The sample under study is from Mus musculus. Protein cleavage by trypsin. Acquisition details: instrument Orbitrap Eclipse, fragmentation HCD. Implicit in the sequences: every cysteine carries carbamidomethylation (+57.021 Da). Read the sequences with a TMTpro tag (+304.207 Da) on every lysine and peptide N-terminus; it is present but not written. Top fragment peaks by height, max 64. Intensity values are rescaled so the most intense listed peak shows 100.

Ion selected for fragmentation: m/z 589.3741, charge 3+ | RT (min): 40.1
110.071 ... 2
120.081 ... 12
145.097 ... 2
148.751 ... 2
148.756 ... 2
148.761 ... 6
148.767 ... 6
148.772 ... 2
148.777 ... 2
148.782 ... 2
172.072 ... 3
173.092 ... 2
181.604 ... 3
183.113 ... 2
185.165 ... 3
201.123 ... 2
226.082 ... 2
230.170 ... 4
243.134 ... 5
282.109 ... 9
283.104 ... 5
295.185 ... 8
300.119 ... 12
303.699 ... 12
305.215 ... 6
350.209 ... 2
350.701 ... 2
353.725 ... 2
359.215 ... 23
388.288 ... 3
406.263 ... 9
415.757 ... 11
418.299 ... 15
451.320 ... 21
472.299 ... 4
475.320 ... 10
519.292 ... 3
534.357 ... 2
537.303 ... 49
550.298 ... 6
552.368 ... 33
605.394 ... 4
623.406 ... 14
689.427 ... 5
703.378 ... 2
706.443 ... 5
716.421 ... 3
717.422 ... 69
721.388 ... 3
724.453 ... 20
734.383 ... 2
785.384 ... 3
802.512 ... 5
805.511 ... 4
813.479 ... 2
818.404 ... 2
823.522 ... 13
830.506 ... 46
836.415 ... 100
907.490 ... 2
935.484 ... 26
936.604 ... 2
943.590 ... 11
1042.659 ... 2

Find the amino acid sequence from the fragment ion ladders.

The precursor has m/z 589.3741 and charge 3+, which gives a neutral mass of 1765.100 Da.

y series, C-terminal end first, starting from the mass of water plus a proton (19.018):
y1 451.320: +432.302 = K(+304.21)
y2 552.368: +101.048 = T
y3 623.406: +71.038 = A
y4 724.453: +101.047 = T
y5 823.522: +99.069 = V
y6 936.604: +113.082 = L/I
Spacing between the final y ion and MH+: 829.50 = an open gap

Beginning at a proton (1.007), read the b ions from the N-terminus:
b1 418.299: +417.292 = L/I with the terminal +304.21
b2 475.320: +57.021 = G
b4 717.422: +242.102 = tentatively N + Q, order unknown
b5 830.506: +113.084 = L/I
b6 943.590: +113.084 = L/I
b7 1042.659: +99.069 = V

Together the steps give LG<242.102>LLVTATK, with each open stretch written as its mass. Leu and Ile weigh the same, so both are written L.

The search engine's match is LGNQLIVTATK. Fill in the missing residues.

242.102: NQ, 242.102 by calculation
The peptide's calculated mass is 1765.096 Da.

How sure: 99%
Annotation:
451.32  y1
552.37  y2
623.41  y3
724.45  y4
823.52  y5
936.60  y6
418.30  b1
475.32  b2
717.42  b4
830.51  b5
943.59  b6
1042.66  b7
534.36  y2-H2O
605.39  y3-H2O
706.44  y4-H2O
353.73  y4-H2O++
805.51  y5-H2O
813.48  b5-NH3
689.43  a4
802.51  a5
145.10  internal-TA-CO
172.07  internal-GN
173.09  internal-TA
183.11  internal-VT-H2O
201.12  internal-VT
305.22  whole tag